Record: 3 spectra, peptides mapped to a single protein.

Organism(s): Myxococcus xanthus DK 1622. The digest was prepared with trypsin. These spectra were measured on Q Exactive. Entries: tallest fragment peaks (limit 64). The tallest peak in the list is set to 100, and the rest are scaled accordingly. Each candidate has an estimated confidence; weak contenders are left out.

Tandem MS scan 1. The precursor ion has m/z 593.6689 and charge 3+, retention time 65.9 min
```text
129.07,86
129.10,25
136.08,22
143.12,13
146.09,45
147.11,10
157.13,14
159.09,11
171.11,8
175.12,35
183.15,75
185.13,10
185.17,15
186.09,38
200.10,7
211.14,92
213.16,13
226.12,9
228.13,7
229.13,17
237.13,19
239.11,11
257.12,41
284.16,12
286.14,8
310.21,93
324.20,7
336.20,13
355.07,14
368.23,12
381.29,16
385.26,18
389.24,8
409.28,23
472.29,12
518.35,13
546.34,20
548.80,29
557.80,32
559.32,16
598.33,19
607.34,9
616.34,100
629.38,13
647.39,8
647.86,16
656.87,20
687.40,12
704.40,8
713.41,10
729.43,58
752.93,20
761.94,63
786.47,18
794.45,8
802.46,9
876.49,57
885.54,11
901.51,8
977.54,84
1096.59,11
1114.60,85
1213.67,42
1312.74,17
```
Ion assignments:
175.12 → y1 +R
385.26 → y3 +PL
472.29 → y4 +S
559.32 → y5 +S
616.34 → y6 +G
729.43 → y7 +I
876.49 → y8 +F
977.54 → y9 +T
1114.60 → y10 +H
557.80 → y10++
1213.67 → y11 +V
607.34 → y11++
1312.74 → y12 +V
656.87 → y12++
713.41 → y13++ +I
761.94 → y14++ +P
129.07 → b2 +AG
257.12 → b3 +Q
802.46 → b8
368.23 → y3-NH3
228.13 → y4-NH3++
598.33 → y6-H2O
1096.59 → y10-H2O
548.80 → y10-H2O++
647.86 → y12-H2O++
752.93 → y14-H2O++
239.11 → b3-H2O
647.39 → b7-H2O
229.13 → a3
143.12 → internal IG-CO
171.11 → internal IG
183.15 → internal PI-CO
185.17 → internal IV-CO
186.09 → internal GQ
211.14 → internal PI
213.16 → internal IV
226.12 → internal QP
237.13 → internal VH
310.21 → internal PIV
336.20 → internal VVH
409.28 → internal PIVV
546.34 → internal PIVVH
Leading candidate: AGQPIVVHTFIGSSPLR
Match probability: 99%

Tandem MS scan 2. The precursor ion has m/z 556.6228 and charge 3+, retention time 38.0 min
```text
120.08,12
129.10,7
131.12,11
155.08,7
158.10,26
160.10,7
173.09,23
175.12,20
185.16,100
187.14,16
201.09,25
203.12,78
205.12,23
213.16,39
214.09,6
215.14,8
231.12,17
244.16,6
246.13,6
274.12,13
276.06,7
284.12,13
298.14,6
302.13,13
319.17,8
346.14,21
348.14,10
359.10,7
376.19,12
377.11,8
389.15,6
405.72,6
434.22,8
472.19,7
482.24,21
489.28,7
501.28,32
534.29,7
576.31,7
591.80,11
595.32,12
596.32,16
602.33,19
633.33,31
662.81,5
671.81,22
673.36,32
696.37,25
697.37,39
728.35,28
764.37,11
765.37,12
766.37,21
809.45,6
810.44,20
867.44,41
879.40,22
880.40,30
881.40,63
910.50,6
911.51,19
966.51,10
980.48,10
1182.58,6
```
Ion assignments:
175.12 → y1 +R
501.28 → y5
602.33 → y6 +T
673.36 → y7 +A
405.72 → y8++ +H
867.44 → y9 +G
434.22 → y9++
966.51 → y10 +V
534.29 → y11++ +T
1182.58 → y12 +D
591.80 → y12++
671.81 → y13++ +C[Carbamidomethyl]
728.35 → y14++ +L
213.16 → b2 +LV
662.81 → y13-H2O++
185.16 → a2
359.10 → internal C[Carbamidomethyl]DT-H2O
377.11 → internal C[Carbamidomethyl]DT
389.15 → internal LC[Carbamidomethyl]D
Leading candidate: LVLC[Carbamidomethyl]DTVGHATPAGTR
Match probability: 99%
Likely interfering peptide: MVDMGSLGSGR [z=2] - b2 231.12, y3 319.17, b3 346.14, y4 376.19, y5 489.28, y6 576.31, y7 633.33, y9 879.40

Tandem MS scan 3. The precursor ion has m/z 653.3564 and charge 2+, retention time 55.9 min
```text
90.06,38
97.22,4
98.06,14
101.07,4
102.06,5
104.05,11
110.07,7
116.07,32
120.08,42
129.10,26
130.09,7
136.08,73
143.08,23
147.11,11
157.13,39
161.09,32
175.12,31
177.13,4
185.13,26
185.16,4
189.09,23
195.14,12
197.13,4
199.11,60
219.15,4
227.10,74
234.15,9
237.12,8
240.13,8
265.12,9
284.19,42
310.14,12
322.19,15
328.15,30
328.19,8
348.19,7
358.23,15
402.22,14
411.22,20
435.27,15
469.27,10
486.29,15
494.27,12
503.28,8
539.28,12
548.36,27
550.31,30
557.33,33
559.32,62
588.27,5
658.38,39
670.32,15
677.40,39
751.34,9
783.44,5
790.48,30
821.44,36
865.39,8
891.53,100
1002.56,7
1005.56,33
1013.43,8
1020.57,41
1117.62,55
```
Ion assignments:
175.12 → y1 +R
322.19 → y2 +F
435.27 → y3 +L
548.36 → y4 +L
677.40 → y5 +E
790.48 → y6 +L
891.53 → y7 +T
1020.57 → y8 +E
1117.62 → y9 +P
559.32 → y9++
189.09 → b2 +ST
1002.56 → y8-H2O
550.31 → y9-H2O++
161.09 → a2
310.14 → internal TPE-H2O
328.15 → internal TPE
503.28 → internal ELLF
102.06 → imm E
120.08 → imm F
Leading candidate: STPETLELLFR
Match probability: 99%

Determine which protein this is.
2-isopropylmalate synthase (MXAN_1284, Q1DCT2).

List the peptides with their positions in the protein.
AGQPIVVHTFIGSSPLR (121-137), STPETLELLFR (176-186), LVLCDTVGHATPAGTR (196-211).

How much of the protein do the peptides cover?
Residue count: 44 covered of 421 total (10%).